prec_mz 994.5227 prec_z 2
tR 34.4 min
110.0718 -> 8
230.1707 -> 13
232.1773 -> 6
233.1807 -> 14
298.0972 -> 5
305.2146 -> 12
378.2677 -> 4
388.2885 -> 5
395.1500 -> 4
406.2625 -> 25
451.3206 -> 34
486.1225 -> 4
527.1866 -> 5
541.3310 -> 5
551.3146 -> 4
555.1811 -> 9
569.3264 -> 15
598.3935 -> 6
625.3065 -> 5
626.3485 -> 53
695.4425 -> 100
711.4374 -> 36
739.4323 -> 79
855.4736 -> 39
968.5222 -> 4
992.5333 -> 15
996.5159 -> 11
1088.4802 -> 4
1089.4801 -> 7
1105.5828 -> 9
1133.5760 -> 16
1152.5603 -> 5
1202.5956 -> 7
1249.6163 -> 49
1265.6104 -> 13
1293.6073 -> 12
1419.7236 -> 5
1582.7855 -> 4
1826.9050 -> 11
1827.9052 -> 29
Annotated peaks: y1 451.3206, y2 598.3935, y3 695.4425, y4 855.4736, y5 992.5333, y6 1152.5603, y7 1249.6163, y7++ 625.3065, y9 1419.7236, y10 1582.7855, b1 406.2625, b2 569.3264, b3 626.3485, b4 739.4323, b6 996.5159, b7 1133.5760, b8 1293.6073, b2-H2O 551.3146, a1 378.2677, a2 541.3310, a4 711.4374, a6 968.5222, a7 1105.5828, a8 1265.6104, int(C(+57.02)H) 298.0972, int(PC(+57.02)H) 395.1500, int(PC(+57.02)HC(+57.02)) 555.1811, immonium H 110.0718, whole tag 305.2146
Proposed peptides:
  (+304.21)-TYGLPC(+57.02)HC(+57.02)PFK(+304.21) (99%)
Modifications: a TMTpro tag on the N-terminus, carbamidomethylation on C6, carbamidomethylation on C8 and a TMTpro tag on K11
Calculated monoisotopic mass: 1987.0305 Da
Share of listed intensity explained: 85%
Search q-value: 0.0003
Organism: Homo sapiens
Measured neutral mass: 1987.031 Da
Stretches of unproven order: none

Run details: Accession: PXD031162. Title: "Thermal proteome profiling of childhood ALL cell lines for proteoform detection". The sample analysed here came from Homo sapiens. Conditions of this sample: material: cells; health: childhood B cell precursor acute lymphoblastic leukemia; extract: soluble protein after heat treatment; fraction: 57. The digestion used trypsin. Fragment spectra were generated by HCD and measured on Q Exactive HF.